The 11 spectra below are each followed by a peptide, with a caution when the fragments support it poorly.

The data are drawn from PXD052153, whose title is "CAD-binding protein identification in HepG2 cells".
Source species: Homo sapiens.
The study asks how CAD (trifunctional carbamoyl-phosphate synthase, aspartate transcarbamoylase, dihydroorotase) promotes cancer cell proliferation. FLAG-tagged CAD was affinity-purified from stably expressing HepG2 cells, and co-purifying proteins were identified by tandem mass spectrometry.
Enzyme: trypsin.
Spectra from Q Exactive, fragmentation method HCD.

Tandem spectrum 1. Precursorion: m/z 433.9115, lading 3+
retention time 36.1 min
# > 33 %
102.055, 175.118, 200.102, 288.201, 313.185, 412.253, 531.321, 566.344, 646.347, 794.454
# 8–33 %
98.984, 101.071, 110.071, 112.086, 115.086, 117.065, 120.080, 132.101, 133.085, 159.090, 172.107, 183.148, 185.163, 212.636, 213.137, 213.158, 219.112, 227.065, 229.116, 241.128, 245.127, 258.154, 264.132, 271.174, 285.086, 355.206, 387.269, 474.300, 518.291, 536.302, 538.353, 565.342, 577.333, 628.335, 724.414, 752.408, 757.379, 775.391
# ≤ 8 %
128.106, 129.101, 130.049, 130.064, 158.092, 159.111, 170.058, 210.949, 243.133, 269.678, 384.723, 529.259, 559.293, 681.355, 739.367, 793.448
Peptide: (cam)-AALVLEDGSVLR (75%)
Explained peaks:
- 101.071: a1+
- 102.055: immonium E
- 112.086: immonium R-NH3
- 158.092: y1-NH3+
- 172.107: a2+
- 175.118: y1+
- 185.163: internal-LV-CO
- 200.102: b2+
- 213.158: internal-LV
- 243.133: internal-LE
- 271.174: y2-NH3+
- 288.201: y2+
- 313.185: b3+
- 387.269: y3+
- 412.253: b4+
- 474.300: y4+
- 531.321: y5+
- 577.333: y11-H2O++
- 628.335: y6-H2O+
- 646.347: y6+
- 757.379: y7-H2O+
- 775.391: y7+

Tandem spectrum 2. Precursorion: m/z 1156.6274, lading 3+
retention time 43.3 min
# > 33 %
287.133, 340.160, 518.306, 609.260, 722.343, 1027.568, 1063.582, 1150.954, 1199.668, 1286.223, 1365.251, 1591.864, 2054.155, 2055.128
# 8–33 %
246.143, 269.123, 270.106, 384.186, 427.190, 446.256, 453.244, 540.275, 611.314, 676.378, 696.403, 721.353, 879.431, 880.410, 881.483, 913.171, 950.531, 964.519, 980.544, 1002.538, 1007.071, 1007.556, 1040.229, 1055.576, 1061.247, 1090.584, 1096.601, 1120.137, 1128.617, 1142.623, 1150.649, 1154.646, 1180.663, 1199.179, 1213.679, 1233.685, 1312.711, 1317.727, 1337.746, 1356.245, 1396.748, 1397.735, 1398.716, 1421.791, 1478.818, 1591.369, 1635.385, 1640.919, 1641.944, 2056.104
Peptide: QASPQNLGTPGLLHPQTSPLLHSLVGQHILSVQ (90%)
Explained peaks:
- 246.143: y2+
- 269.123: b3-H2O+
- 270.106: b3-NH3+
- 287.133: b3+
- 340.160: internal-PQN
- 384.186: b4+
- 427.190: internal-SPQN
- 446.256: y4+
- 453.244: internal-PQNL
- 518.306: internal-PGLLH
- 609.260: b6-NH3+
- 611.314: internal-PQNLGT
- 696.403: y6+
- 721.353: b7-H2O+
- 722.343: b7-NH3+
- 879.431: b9-H2O+
- 880.410: b9-NH3+
- 881.483: y8+
- 980.544: y9+
- 1027.568: y19++
- 1061.247: y30+++
- 1150.954: p-NH3+++
- 1180.663: y11+
- 1286.223: y24++
- 1317.727: y12+
- 1356.245: y26-H2O++
- 1365.251: y26++
- 1396.748: b14-H2O+
- 1421.791: y27++
- 1478.818: y28++
- 1591.369: y30++
- 1591.864: y30++ isotope
- 1640.919: y15+
- 2054.155: y19+

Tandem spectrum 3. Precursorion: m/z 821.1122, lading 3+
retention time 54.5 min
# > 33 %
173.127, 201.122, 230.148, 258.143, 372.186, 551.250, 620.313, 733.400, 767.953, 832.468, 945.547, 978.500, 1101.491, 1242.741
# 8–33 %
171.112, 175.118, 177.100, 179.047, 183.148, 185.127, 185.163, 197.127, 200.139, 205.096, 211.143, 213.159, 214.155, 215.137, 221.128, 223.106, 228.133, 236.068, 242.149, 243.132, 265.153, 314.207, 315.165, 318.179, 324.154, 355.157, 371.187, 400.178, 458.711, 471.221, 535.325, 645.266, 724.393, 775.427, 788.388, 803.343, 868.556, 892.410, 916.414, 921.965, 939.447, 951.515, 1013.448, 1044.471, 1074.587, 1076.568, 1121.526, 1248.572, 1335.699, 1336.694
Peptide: SILEQLAEK(glut)NFELVINLSMR (75%)
Explained peaks:
- 173.127: a2+
- 175.118: y1+
- 201.122: b2+
- 314.207: b3+
- 315.165: internal-NLS
- 371.187: internal-LEQ
- 620.313: y5+
- 733.400: y6+
- 832.468: y7+
- 945.547: y8+
- 978.500: b16++
- 1074.587: y9+
- 1335.699: y11+
- 1336.694: y11+ isotope

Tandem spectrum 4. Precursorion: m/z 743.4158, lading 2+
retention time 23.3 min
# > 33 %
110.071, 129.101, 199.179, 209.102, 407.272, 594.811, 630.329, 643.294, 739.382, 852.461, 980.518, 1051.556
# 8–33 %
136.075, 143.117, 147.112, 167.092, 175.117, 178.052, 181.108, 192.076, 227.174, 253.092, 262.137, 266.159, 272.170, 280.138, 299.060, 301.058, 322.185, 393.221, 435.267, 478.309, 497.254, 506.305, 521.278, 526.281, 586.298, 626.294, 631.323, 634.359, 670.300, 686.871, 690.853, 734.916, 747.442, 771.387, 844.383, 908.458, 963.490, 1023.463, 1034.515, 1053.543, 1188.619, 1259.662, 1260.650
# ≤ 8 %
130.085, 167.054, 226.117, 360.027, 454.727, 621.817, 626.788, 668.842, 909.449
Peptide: IIAHAQLLEQH(cam)R (70%)
Explained peaks:
- 110.071: immonium H
- 175.117: y1+
- 181.108: internal-AH-CO
- 199.179: a2+
- 209.102: internal-AH
- 227.174: b2+
- 280.138: internal-AHA
- 322.185: internal-IAH
- 393.221: internal-IAHA
- 407.272: a4+
- 435.267: b4+
- 478.309: a5+
- 497.254: y3+
- 506.305: b5+
- 526.281: y8++
- 586.298: y9-NH3++
- 594.811: y9++
- 621.817: y10-NH3++
- 626.294: y4+
- 630.329: y10++
- 634.359: b6+
- 686.871: y11++
- 739.382: y5+
- 747.442: b7+
- 852.461: y6+
- 963.490: y7-NH3+
- 980.518: y7+
- 1051.556: y8+
- 1188.619: y9+

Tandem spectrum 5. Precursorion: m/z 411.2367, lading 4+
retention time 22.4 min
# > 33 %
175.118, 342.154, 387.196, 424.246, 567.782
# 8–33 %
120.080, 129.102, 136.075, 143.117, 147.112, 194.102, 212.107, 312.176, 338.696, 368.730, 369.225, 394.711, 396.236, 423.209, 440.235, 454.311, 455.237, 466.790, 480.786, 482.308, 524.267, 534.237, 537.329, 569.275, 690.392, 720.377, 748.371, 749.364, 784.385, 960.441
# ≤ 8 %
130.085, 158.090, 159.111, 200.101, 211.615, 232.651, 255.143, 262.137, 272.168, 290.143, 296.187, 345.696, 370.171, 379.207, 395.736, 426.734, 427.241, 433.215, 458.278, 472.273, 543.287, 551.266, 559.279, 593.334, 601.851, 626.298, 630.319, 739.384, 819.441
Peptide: no confident match

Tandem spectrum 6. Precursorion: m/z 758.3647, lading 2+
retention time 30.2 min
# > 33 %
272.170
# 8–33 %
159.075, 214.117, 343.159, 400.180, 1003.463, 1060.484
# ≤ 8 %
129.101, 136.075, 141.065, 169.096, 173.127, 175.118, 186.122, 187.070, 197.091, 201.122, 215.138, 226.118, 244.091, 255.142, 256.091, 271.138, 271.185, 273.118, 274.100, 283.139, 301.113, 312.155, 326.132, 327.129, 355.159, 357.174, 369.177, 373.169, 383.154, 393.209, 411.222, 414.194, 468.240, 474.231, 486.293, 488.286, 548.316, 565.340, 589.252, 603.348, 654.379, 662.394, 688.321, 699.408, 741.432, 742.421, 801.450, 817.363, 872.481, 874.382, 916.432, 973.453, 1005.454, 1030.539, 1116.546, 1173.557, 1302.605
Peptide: VNE(cam)ISVEVDSDPR (65%); alternatively VNEISVE(cam)VDSDPR (5%)
The doubt is over which residue is modified.
Explained peaks, taking the likeliest candidate:
- 173.127: internal-IS-CO
- 175.118: y1+
- 186.122: a2+
- 197.091: b2-NH3+
- 201.122: internal-IS
- 214.117: b2+
- 255.142: y2-NH3+
- 272.170: y2+
- 273.118: internal-NE(cam)-CO
- 301.113: internal-NE(cam)
- 383.154: b3-NH3+
- 400.180: b3+
- 414.194: internal-NE(cam)I
- 474.231: y4+
- 589.252: y5+
- 688.321: y6+
- 817.363: y7+
- 916.432: y8+
- 1003.463: y9+
- 1116.546: y10+
- 1302.605: y11+

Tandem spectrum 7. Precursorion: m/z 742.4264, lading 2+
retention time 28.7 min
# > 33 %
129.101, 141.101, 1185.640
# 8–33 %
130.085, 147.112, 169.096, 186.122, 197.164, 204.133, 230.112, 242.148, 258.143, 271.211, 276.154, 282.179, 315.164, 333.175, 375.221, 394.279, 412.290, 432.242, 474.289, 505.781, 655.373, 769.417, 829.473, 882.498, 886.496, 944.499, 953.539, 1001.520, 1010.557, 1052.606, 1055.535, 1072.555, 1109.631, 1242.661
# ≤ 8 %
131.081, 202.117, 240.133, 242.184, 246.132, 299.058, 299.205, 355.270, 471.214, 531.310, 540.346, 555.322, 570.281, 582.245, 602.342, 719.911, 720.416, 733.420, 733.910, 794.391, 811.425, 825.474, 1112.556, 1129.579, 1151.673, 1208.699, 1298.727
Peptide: unassigned

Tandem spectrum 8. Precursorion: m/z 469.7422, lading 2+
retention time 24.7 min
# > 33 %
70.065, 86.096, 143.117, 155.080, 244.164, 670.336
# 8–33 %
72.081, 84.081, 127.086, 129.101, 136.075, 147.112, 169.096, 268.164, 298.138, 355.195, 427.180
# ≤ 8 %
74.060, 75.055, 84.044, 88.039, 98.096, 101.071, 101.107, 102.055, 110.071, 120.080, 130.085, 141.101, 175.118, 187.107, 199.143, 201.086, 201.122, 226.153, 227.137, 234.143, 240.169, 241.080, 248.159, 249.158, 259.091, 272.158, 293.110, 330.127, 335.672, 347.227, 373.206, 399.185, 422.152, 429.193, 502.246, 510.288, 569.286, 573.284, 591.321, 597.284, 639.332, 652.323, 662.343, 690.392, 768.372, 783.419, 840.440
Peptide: (cam)-IEEYISK (75%)
Explained peaks:
- 84.044: immonium E-H2O
- 84.081: immonium K-NH3
- 86.096: immonium L/I
- 101.107: immonium K
- 102.055: immonium E
- 129.101: y1-H2O+
- 130.085: y1-NH3+
- 136.075: immonium Y
- 143.117: a1+
- 147.112: y1+
- 234.143: y2+
- 272.158: a2+
- 347.227: y3+
- 422.152: internal-EEY
- 429.193: b3+
- 510.288: y4+
- 639.332: y5+
- 768.372: y6+

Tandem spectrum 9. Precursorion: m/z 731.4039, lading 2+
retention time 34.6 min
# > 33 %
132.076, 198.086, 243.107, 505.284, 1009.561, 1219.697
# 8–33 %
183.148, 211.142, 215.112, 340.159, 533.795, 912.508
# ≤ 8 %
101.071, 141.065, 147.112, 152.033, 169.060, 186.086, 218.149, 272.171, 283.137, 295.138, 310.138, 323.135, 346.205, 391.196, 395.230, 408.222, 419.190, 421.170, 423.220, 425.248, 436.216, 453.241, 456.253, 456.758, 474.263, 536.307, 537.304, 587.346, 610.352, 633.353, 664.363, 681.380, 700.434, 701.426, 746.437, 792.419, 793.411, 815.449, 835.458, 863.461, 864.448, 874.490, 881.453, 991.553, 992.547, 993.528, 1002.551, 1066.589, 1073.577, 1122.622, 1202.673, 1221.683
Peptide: (cam)-GQPLPPDLLQQAK (70%)
Explained peaks:
- 101.071: immonium Q
- 147.112: y1+
- 183.148: internal-PL-CO
- 211.142: internal-PL
- 215.112: a2+
- 218.149: y2+
- 243.107: b2+
- 310.138: internal-PPD
- 323.135: b3-NH3+
- 340.159: b3+
- 346.205: y3+
- 423.220: internal-LPPD
- 425.248: a4+
- 436.216: b4-NH3+
- 453.241: b4+
- 456.253: y4-H2O+
- 456.758: y8++
- 474.263: y4+
- 505.284: y9++
- 536.307: internal-PPDLL
- 587.346: y5+
- 610.352: y11++
- 633.353: internal-PLPPDL
- 664.363: internal-PPDLLQ
- 700.434: y6+
- 815.449: y7+
- 912.508: y8+
- 991.553: y9-H2O+
- 1009.561: y9+
- 1202.673: y11-NH3+
- 1219.697: y11+

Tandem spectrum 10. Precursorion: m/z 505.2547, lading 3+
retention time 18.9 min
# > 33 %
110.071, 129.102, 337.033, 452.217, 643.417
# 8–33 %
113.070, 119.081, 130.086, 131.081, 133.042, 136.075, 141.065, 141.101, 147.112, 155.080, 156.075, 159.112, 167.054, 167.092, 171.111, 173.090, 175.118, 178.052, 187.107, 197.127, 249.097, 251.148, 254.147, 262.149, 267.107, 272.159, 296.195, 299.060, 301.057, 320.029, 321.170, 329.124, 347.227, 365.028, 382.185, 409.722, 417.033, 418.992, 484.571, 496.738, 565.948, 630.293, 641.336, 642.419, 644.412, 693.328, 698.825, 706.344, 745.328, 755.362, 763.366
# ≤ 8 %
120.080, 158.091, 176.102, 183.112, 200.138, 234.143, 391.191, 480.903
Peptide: KDSELD(cam)KHLESR (25%); alternatively KDSE(cam)LDKHLESR (25%); alternatively KD(cam)SELDKHLESR (20%)
The doubt is over which residue is modified.
Explained peaks, taking the likeliest candidate:
- 110.071: immonium H
- 158.091: y1-NH3+
- 175.118: y1+
- 262.149: y2+
- 321.170: y5++
- 391.191: y3+
- 496.738: b8-H2O++
- 641.336: y5+
- 693.328: y11++
- 745.328: b6+

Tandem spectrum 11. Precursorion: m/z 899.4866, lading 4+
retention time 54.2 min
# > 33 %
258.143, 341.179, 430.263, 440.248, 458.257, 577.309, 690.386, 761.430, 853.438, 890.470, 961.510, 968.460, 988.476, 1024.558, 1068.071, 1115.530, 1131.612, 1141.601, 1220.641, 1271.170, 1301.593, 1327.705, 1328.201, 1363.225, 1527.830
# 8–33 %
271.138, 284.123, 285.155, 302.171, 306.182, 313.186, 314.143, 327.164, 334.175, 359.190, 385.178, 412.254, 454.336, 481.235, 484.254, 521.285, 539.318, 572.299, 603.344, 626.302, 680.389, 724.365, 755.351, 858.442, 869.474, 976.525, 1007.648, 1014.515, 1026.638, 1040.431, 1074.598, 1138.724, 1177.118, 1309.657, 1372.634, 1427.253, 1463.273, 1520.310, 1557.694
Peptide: SLTGVVNAQALTSAFSPH(cam)TKPWIGLAEALGTLMR (55%); alternatively SLTGVVNAQALTSAFSPHTK(cam)PWIGLAEALGTLMR (20%)
The doubt is over which residue is modified.
Explained peaks, taking the likeliest candidate:
- 258.143: internal-TGV
- 271.138: internal-AQA
- 285.155: internal-VNA
- 302.171: b3+
- 313.186: internal-VVN
- 314.143: internal-NAQ
- 341.179: b4-H2O+
- 359.190: b4+
- 430.263: a5+
- 440.248: b5-H2O+
- 458.257: b5+
- 539.318: b6-H2O+
- 577.309: y5+
- 690.386: y6+
- 761.430: y7+
- 853.438: b9-NH3+
- 890.470: y8+
- 961.510: y9+
- 1024.558: y18++
- 1068.071: y19++
- 1074.598: y10+
- 1131.612: y11+
- 1141.601: y20++
- 1177.118: y21++
- 1220.641: y22++
- 1271.170: y23++
- 1327.705: y24++
- 1328.201: y24++ isotope
- 1363.225: y25++
- 1427.253: y26++
- 1527.830: y14+